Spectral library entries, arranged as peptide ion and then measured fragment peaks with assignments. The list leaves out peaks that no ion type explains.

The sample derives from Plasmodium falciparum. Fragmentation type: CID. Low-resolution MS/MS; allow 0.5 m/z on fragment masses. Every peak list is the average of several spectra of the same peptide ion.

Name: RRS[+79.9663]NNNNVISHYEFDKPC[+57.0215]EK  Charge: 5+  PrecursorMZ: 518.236
533.22/64.8 y4
618.24/17.2 b10^2
677.10/35.3 y10^2
720.63/100.0 y11^2
777.14/54.4 y12^2
Chance of being right: 95%